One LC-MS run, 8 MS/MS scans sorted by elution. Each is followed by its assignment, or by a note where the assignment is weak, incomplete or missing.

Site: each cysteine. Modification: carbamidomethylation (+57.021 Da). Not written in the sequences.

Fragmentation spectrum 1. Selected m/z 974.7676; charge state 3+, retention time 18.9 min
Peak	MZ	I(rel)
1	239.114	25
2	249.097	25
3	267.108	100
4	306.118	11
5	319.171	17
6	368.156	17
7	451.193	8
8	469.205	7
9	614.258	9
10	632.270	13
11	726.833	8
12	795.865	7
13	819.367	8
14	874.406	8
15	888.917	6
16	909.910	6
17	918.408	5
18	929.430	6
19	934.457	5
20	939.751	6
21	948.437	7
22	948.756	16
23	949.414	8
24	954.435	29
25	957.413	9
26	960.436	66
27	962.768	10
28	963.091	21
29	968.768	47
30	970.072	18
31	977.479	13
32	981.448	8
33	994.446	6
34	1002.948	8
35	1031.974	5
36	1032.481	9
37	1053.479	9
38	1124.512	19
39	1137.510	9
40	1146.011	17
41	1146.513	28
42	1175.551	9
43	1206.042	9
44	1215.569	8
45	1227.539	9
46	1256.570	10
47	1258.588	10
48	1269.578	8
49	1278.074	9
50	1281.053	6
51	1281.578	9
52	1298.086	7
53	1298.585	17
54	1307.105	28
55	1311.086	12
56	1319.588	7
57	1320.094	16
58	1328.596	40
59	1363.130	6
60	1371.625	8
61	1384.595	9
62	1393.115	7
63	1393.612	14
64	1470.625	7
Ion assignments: 319.17 -> y(3) +GSR, 977.48 -> y(9), 1258.59 -> y(12) +SGH, 726.83 -> y(14)^2 +GH, 874.41 -> y(17)^2 +TGH, 909.91 -> y(18)^2 +A, 1002.95 -> y(20)^2 +GE, 1053.48 -> y(21)^2 +T, 1146.01 -> y(23)^2 +GQ, 1227.54 -> y(24)^2 +Y, 1278.07 -> y(25)^2 +T, 1328.60 -> y(26)^2 +T, 1393.12 -> y(27)^2 +E, 267.11 -> b(2) +HE, 368.16 -> b(3) +T, 469.21 -> b(4) +T, 632.27 -> b(5) +Y, 918.41 -> b(8) +GQT, 1470.63 -> b(14), 960.44 -> y(9)-17, 994.45 -> y(20)-17^2, 1137.51 -> y(23)-17^2, 1269.58 -> y(25)-17^2, 1319.59 -> y(26)-18^2, 1320.09 -> y(26)-17^2, 1384.60 -> y(27)-17^2, 249.10 -> b(2)-18, 451.19 -> b(4)-18, 614.26 -> b(5)-18, 957.41 -> b(9)-18, 239.11 -> a(2), 968.77 -> parent-18^3, 1146.51 -> y(23)^2 M+1, 1393.61 -> y(27)^2 M+1
Putative peptide: HETTYGQTGEATGHGHSGHGQSTQR(cit)GSR
Probability correct: 35%
Other possibilities: HETTYGQTGEATGHGHSGHGQ(deam)STQRGSR [25%]; HETTYGQTGEATGHGHSGHGQSTQ(deam)RGSR [25%]
The fragments leave the site open.
Measured neutral mass: 2921.281 Da

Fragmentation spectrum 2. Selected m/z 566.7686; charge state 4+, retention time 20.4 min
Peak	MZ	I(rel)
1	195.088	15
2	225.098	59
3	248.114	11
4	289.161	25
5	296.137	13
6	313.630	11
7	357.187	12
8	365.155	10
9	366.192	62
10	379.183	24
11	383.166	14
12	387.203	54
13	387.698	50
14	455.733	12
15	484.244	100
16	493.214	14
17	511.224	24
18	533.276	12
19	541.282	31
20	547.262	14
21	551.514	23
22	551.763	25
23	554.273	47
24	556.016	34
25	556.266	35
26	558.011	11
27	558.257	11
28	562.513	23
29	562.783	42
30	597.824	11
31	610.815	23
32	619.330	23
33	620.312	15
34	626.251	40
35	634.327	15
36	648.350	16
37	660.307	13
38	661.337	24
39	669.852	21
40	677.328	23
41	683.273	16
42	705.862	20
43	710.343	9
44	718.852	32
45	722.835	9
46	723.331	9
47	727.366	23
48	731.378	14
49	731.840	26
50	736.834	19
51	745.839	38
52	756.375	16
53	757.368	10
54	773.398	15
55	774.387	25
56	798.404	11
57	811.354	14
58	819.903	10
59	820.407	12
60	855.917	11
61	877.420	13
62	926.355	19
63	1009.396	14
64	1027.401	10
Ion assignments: 289.16 -> y(3) +GGR, 533.28 -> y(5) +SR(cit), 620.31 -> y(6) +S, 677.33 -> y(7) +G, 774.39 -> y(8) +P, 387.70 -> y(8)^2, 562.78 -> y(11)^2 +RGH, 619.33 -> y(12)^2 +I, 669.85 -> y(13)^2 +T, 727.37 -> y(14)^2 +D, 819.90 -> y(16)^2 +GQ, 877.42 -> y(17)^2 +D, 225.10 -> b(2) +HS, 296.14 -> b(3) +A, 383.17 -> b(4) +S, 511.22 -> b(5) +Q, 626.25 -> b(6) +D, 313.63 -> b(6)^2, 683.27 -> b(7) +G, 926.36 -> b(9) +QD, 1027.40 -> b(10) +T, 745.84 -> b(14)^2, 660.31 -> y(7)-17, 756.38 -> y(8)-18, 757.37 -> y(8)-17, 379.18 -> y(8)-17^2, 554.27 -> y(11)-17^2, 610.82 -> y(12)-17^2, 661.34 -> y(13)-17^2, 718.85 -> y(14)-17^2, 365.16 -> b(4)-18, 493.21 -> b(5)-18, 1009.40 -> b(10)-18, 736.83 -> b(14)-18^2, 562.51 -> parent-17^4, 195.09 -> internal-GH, 820.41 -> y(16)^2 M+1
Putative peptide: HSASQDGQDTIRGHPGSSR(cit)GGR
Probability correct: 85%
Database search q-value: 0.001
Measured neutral mass: 2263.045 Da

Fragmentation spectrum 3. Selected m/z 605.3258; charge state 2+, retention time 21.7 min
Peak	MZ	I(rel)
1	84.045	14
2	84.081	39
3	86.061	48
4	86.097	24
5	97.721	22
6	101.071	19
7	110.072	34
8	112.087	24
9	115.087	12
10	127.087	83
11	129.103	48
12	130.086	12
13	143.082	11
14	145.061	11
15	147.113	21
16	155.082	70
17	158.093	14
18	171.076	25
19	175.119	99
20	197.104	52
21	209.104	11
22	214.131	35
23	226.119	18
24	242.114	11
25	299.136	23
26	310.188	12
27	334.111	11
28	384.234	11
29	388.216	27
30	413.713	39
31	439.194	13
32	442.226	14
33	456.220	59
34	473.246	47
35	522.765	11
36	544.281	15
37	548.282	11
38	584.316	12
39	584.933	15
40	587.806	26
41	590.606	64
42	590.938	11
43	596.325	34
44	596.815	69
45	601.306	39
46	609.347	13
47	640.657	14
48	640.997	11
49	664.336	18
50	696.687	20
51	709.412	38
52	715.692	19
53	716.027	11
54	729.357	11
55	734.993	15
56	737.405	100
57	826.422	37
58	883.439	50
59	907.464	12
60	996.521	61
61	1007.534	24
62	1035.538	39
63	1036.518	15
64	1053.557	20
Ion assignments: 175.12 -> y(1) +R, 473.25 -> y(4) +P(ox)GQ, 544.28 -> y(5) +A, 601.31 -> y(6) +G, 729.36 -> y(7) +Q, 826.42 -> y(8) +P, 413.71 -> y(8)^2, 883.44 -> y(9) +G, 442.23 -> y(9)^2, 996.52 -> y(10) +L, 214.13 -> b(2) +GR, 384.23 -> b(4) +LG, 609.35 -> b(6) +PQ, 737.41 -> b(8) +GA, 907.46 -> b(10) +P(ox)G, 1035.54 -> b(11) +Q, 158.09 -> y(1)-17, 456.22 -> y(4)-17, 197.10 -> b(2)-17, 310.19 -> b(3)-17, 709.41 -> a(8), 1007.53 -> a(11), 596.33 -> parent-18^2, 596.82 -> parent-17^2, 127.09 -> internal-GP-28, 143.08 -> internal-P(ox)G-28, 155.08 -> internal-GP, 171.08 -> internal-P(ox)G, 226.12 -> internal-PQ, 242.11 -> internal-GAP(ox), 299.14 -> internal-P(ox)GQ, 84.05 -> Q-17 immonium, 86.10 -> L/I immonium, 101.07 -> Q immonium, 112.09 -> R-17 immonium
Putative peptide: GRLGPQGAP(ox)GQR
Probability correct: 70%
Measured neutral mass: 1208.637 Da

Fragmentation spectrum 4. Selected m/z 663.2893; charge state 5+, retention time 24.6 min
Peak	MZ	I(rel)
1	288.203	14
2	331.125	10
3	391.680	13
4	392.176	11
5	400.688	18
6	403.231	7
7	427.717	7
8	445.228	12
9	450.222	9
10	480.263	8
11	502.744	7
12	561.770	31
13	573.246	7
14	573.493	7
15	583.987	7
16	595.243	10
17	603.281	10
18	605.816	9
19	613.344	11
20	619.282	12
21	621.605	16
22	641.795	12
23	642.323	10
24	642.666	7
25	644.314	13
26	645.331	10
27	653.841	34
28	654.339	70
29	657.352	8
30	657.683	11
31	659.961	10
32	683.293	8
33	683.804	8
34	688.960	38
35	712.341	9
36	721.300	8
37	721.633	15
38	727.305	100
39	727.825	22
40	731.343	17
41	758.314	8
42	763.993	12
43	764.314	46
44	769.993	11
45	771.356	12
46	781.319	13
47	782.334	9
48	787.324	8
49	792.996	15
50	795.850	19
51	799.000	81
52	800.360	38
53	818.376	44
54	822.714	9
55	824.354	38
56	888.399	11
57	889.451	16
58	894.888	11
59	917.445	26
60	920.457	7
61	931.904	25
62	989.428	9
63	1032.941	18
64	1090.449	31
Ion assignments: 561.77 -> y(10)^2, 619.28 -> y(11)^2 +D, 683.80 -> y(12)^2 +E, 795.85 -> y(14)^2 +HS, 824.35 -> y(15)^2 +G, 888.40 -> y(16)^2 +Q, 931.90 -> y(17)^2 +S, 621.61 -> y(17)^3, 989.43 -> y(18)^2 +D, 1032.94 -> y(19)^2 +S, 688.96 -> y(19)^3, 1090.45 -> y(20)^2 +D, 769.99 -> y(21)^3 +Q, 799.00 -> y(22)^3 +S, 644.31 -> b(6), 731.34 -> b(7) +S, 818.38 -> b(8) +S, 917.45 -> b(9) +V, 502.74 -> b(10)^2 +S, 800.36 -> b(8)-18, 400.69 -> b(8)-18^2, 450.22 -> b(9)-18^2, 889.45 -> a(9), 331.13 -> internal-SQD
Putative peptide: TSRNQGSSVSQDSDSQGHSEDSERWSGSASR picked at isotope +1
Probability correct: 98%
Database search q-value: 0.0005
Measured neutral mass: 3311.410 Da (M+1 peak)

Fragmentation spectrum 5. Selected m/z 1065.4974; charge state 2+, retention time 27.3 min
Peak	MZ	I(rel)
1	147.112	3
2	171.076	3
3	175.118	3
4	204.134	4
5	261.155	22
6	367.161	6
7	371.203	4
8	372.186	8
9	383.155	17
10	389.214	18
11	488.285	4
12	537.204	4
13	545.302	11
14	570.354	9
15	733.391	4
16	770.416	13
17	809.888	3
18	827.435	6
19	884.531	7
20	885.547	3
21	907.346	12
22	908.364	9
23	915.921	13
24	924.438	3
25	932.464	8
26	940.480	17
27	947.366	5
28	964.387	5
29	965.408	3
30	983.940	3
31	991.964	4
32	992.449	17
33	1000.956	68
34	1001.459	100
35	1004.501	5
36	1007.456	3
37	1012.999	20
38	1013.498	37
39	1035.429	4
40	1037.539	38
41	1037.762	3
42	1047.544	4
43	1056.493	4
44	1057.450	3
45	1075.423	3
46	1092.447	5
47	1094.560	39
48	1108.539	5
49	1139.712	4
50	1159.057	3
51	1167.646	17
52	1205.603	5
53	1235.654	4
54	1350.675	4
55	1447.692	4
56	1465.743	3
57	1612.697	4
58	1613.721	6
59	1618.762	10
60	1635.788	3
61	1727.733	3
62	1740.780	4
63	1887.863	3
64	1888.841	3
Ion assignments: 147.11 -> y(1) +K, 204.13 -> y(2) +G, 261.16 -> y(3) +G, 389.21 -> y(4) +Q, 488.29 -> y(5) +V, 545.30 -> y(6) +G, 770.42 -> y(8) +PQ, 827.44 -> y(9) +G, 940.48 -> y(10) +P(ox), 1037.54 -> y(11) +P, 1094.56 -> y(12) +G, 1350.68 -> y(15) +GAQ, 1635.79 -> y(18) +GNN, 924.44 -> y(20)^2 +PD, 1001.46 -> y(22)^2 +PG, 371.20 -> y(4)-18, 372.19 -> y(4)-17, 1205.60 -> y(13)-17, 1447.69 -> y(16)-17, 1618.76 -> y(18)-17, 809.89 -> y(18)-17^2, 915.92 -> y(20)-17^2, 1887.86 -> y(21)-17, 1056.49 -> parent-18^2, 171.08 -> internal-P(ox)G, 367.16 -> internal-PGPD
Putative peptide: GAPGPDGNNGAQGPP(ox)GPQGVQGGK
Probability correct: 90%
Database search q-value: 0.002
Measured neutral mass: 2128.980 Da

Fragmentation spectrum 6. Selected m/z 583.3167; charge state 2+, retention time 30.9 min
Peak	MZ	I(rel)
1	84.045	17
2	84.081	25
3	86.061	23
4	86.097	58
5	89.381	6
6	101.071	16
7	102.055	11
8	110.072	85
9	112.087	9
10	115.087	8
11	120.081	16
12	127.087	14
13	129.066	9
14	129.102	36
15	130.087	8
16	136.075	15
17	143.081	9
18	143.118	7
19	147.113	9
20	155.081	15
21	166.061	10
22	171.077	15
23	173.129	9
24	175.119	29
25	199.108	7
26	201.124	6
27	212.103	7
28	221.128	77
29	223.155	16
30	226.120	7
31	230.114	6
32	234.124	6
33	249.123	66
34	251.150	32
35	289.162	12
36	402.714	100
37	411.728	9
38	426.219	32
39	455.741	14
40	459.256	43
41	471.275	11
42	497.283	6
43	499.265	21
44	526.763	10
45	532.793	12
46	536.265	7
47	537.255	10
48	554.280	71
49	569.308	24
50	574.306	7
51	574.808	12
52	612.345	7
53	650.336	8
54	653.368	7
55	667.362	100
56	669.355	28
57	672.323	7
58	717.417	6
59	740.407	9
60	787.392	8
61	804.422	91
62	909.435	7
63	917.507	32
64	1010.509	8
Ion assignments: 175.12 -> y(1) +R, 289.16 -> y(2) +N, 426.22 -> y(3) +H, 554.28 -> y(4) +Q, 667.36 -> y(5) +L, 804.42 -> y(6) +H, 402.71 -> y(6)^2, 917.51 -> y(7) +I, 459.26 -> y(7)^2, 532.79 -> y(8)^2 +F, 249.12 -> b(2) +TF, 499.27 -> b(4) +IH, 612.35 -> b(5) +L, 740.41 -> b(6) +Q, 536.27 -> y(4)-18, 537.26 -> y(4)-17, 650.34 -> y(5)-17, 787.39 -> y(6)-17, 221.13 -> a(2), 574.31 -> parent-18^2, 223.16 -> internal-IH-28, 251.15 -> internal-IH, 84.05 -> Q-17 immonium, 86.10 -> L/I immonium, 101.07 -> Q immonium, 110.07 -> H immonium, 112.09 -> R-17 immonium, 120.08 -> F immonium
Putative peptide: TFIHLQHNR
Probability correct: 99%
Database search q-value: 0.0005
Measured neutral mass: 1164.619 Da
Specificity: one end was not made by the enzyme

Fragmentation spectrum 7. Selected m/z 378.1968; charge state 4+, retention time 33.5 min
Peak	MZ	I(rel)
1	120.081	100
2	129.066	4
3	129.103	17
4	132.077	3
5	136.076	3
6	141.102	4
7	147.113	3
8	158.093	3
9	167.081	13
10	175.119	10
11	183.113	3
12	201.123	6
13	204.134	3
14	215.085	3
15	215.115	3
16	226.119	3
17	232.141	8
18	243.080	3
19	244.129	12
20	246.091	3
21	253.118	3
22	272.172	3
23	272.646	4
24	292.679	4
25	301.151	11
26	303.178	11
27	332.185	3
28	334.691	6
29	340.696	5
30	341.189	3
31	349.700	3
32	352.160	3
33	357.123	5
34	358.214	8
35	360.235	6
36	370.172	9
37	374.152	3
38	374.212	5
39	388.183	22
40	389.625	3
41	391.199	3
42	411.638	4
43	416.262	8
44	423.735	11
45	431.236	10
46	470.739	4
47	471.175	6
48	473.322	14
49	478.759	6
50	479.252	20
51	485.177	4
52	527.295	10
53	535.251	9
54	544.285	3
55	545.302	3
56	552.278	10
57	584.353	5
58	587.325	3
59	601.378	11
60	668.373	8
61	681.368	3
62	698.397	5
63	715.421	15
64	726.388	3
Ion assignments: 147.11 -> y(1) +K, 204.13 -> y(2) +G, 360.24 -> y(3) +R, 473.32 -> y(4) +L, 601.38 -> y(5) +Q, 715.42 -> y(6) +N, 358.21 -> y(6)^2, 423.74 -> y(7)^2 +M, 244.13 -> b(2) +KD, 388.18 -> b(4) +SG, 535.25 -> b(5) +F, 129.10 -> y(1)-18, 584.35 -> y(5)-17, 292.68 -> y(5)-17^2, 698.40 -> y(6)-17, 349.70 -> y(6)-17^2, 479.25 -> y(8)-17^2, 226.12 -> b(2)-18, 370.17 -> b(4)-18, 246.09 -> internal-MN, 374.15 -> internal-QMN, 120.08 -> F immonium
Putative peptide: KDSGFQMNQLRGK picked at isotope +1
Probability correct: 99%
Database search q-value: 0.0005
Measured neutral mass: 1508.758 Da (M+1 peak)

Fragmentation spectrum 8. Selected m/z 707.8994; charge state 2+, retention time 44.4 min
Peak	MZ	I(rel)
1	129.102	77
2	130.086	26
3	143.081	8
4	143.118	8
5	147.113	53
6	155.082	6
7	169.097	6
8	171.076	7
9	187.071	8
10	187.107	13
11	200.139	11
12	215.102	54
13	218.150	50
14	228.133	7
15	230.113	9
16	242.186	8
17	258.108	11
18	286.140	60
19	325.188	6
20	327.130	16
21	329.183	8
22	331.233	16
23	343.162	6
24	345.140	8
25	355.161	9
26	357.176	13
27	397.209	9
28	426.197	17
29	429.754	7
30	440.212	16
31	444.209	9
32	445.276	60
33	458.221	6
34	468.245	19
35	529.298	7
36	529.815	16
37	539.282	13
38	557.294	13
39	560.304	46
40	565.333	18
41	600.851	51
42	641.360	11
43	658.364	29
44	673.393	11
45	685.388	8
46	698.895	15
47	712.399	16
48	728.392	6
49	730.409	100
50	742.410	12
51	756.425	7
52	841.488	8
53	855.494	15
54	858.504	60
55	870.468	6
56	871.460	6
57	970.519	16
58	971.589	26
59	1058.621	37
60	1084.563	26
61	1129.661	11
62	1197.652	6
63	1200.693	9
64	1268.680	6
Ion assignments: 147.11 -> y(1) +K, 218.15 -> y(2) +A, 331.23 -> y(3) +L, 445.28 -> y(4) +N, 560.30 -> y(5) +N(deam), 673.39 -> y(6) +L, 730.41 -> y(7) +G, 858.50 -> y(8) +K, 429.75 -> y(8)^2, 971.59 -> y(9) +L, 1058.62 -> y(10) +S, 529.82 -> y(10)^2, 1129.66 -> y(11) +A, 565.33 -> y(11)^2, 1200.69 -> y(12) +A, 600.85 -> y(12)^2, 658.36 -> y(13)^2 +D, 215.10 -> b(2) +VD, 286.14 -> b(3) +A, 357.18 -> b(4) +A, 444.21 -> b(5) +S, 557.29 -> b(6) +L, 685.39 -> b(7) +K, 742.41 -> b(8) +G, 855.49 -> b(9) +L, 970.52 -> b(10) +N(deam), 1084.56 -> b(11) +N, 1197.65 -> b(12) +L, 1268.68 -> b(13) +A, 129.10 -> y(1)-18, 130.09 -> y(1)-17, 200.14 -> y(2)-18, 426.20 -> b(5)-18, 539.28 -> b(6)-18, 187.11 -> a(2), 329.18 -> a(4), 529.30 -> a(6), 698.90 -> parent-18^2, 143.08 -> internal-AA, 187.07 -> internal-DA, 228.13 -> internal-NL, 230.11 -> internal-AAS, 242.19 -> internal-LK, 258.11 -> internal-DAA, 343.16 -> internal-LN(deam)N, 345.14 -> internal-DAAS
Putative peptide: VDAASLKGLN(deam)NLAK
Probability correct: 98%
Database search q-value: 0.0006
Measured neutral mass: 1413.784 Da

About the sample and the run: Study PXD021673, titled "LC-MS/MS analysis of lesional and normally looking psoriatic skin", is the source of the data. The sample derives from Homo sapiens. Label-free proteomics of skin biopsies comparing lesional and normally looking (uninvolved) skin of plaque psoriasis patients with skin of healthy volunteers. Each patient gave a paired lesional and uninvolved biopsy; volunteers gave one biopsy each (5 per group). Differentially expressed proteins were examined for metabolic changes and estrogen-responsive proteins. The sample: material: healthy skin; clinical group: healthy volunteer. Peptides were produced with trypsin as the protease. Tandem mass spectra were obtained on Q Exactive by means of HCD fragmentation.